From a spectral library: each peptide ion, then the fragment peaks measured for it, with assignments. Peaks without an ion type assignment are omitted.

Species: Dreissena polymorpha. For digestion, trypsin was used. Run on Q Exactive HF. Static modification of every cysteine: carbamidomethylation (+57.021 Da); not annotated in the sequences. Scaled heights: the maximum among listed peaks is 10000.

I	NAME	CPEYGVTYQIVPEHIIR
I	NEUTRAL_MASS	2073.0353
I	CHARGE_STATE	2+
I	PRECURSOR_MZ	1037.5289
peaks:
175.119 , 1060 y1
227.103 , 1074 internal-PE
230.097 , 620 a2
240.079 , 298 b2-H2O
258.091 , 1641 b2
288.203 , 395 y2
387.133 , 6382 b3
390.166 , 1019 internal-PEY
447.187 , 636 internal-PEYG
522.198 , 1225 a4
538.347 , 2051 y4
550.194 , 1277 b4
607.217 , 1245 b5
678.292 , 1614 a6
706.283 , 1877 b6
764.441 , 10000 y6
789.324 , 798 b7-H2O
863.512 , 3503 y7
976.594 , 2737 y8
1028.513 , 992 precursor-H2O++
1104.656 , 3013 y9
1267.716 , 3447 y10
1351.749 , 297 y11-NH3
1368.761 , 7354 y11
1524.850 , 4399 y13
1687.929 , 2155 y14
1816.950 , 326 y15
//
Assignment confidence: 0.99

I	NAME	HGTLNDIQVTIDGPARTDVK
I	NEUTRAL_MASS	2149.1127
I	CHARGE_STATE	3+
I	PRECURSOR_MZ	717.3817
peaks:
195.088 , 3672 b2
242.150 , 1398 internal-IQ
246.181 , 4827 y2
319.649 , 1387 b6++
376.191 , 2172 b7++
409.219 , 823 b4
422.236 , 1742 y8++
523.268 , 785 b5
620.280 , 759 b6-H2O
638.290 , 10000 b6
751.377 , 5708 b7
786.446 , 1630 y7
843.470 , 9951 y8
879.431 , 4460 b8
952.974 , 786 b18++
953.472 , 1260 b18++ iso1
958.497 , 5220 y9
978.513 , 1204 b9
1061.540 , 1328 b10-H2O
1071.592 , 2441 y10
1172.625 , 4521 y11
1271.695 , 1790 y12
//
Assignment confidence: 0.99

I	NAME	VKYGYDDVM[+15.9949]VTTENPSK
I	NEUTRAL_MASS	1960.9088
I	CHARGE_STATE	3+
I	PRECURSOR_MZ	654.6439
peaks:
136.076 , 4749 imm(Y)
147.113 , 1359 y1
157.097 , 958 y3-H2O++
185.091 , 1017 internal-PS
203.102 , 795 internal-TT
219.115 , 2280 internal-VM[+15.9949]-CO
228.171 , 1809 b2
234.145 , 1718 y2
247.109 , 1724 internal-VM[+15.9949]
313.187 , 1146 y3-H2O
331.197 , 9707 y3
345.139 , 834 internal-TEN
391.234 , 812 b3
421.189 , 1199 b7++
428.215 , 1503 y4-NH3
445.239 , 3699 y4
451.143 , 978 internal-GYDD
556.273 , 735 y5-H2O
574.280 , 2184 y5
675.331 , 5474 y6
776.379 , 10000 y7
841.370 , 5112 b7
857.431 , 869 y8-H2O
875.447 , 5381 y8
940.442 , 3352 b8
958.481 , 1298 y9-CH4SO
1022.473 , 1061 y9
1087.475 , 991 b9
//
Assignment confidence: 0.99

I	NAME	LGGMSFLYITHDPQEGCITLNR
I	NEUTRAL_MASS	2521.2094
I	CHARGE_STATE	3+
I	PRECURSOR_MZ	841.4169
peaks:
175.119 , 1870 y1
200.138 , 662 a3
215.138 , 1495 internal-IT
228.134 , 5752 b3
235.107 , 693 internal-SF
239.114 , 1177 internal-TH
253.093 , 1203 internal-HD
348.192 , 1042 internal-SFL
354.140 , 1261 internal-THD
503.295 , 1244 y4
720.339 , 1440 y12++
833.431 , 2605 y7
908.938 , 972 y15++
962.462 , 1372 y8
1090.535 , 668 y9
1170.567 , 726 y10-NH3
1187.583 , 10000 y10
1302.606 , 2209 y11
1439.660 , 988 y12
1540.732 , 1453 y13
//
Assignment confidence: 0.90

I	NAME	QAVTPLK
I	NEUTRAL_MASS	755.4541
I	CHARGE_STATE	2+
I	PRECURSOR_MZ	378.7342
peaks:
70.066 , 5947 imm(P)
72.081 , 10000 imm(V)
74.061 , 1733 imm(T)
84.045 , 2159 imm(Q-NH3)
84.081 , 6602 imm(K-NH3)
86.097 , 7549 imm(L/I)
101.071 , 1431 a1
129.102 , 6382 y1-H2O
130.086 , 4534 y1-NH3
147.113 , 7505 y1
172.108 , 1208 a2
173.129 , 1381 internal-VT-CO
182.093 , 2452 b2-H2O
183.076 , 1168 b2-NH3
183.149 , 2595 internal-PL-CO
199.107 , 731 internal-TP
201.123 , 2164 internal-VT
211.144 , 2028 internal-PL
260.197 , 2035 y2
281.161 , 1051 b3-H2O
282.145 , 901 b3-NH3
357.249 , 9028 y3
369.729 , 3611 precursor-H2O++
382.208 , 3772 b4-H2O
383.194 , 1508 b4-NH3
458.297 , 3577 y4
557.366 , 946 y5
//
Assignment confidence: 0.98

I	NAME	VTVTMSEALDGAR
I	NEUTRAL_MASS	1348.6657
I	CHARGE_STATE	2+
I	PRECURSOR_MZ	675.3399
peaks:
104.053 , 4768 imm(M)
158.092 , 1062 y1-NH3
173.128 , 4228 a2
175.119 , 10000 y1
183.113 , 3384 b2-H2O
201.123 , 4224 b2
282.180 , 1484 b3-H2O
303.177 , 5051 y3
602.324 , 1712 y6
818.399 , 5260 y8
949.444 , 3254 y9
1050.486 , 5012 y10
1149.552 , 2219 y11
//
Assignment confidence: 0.99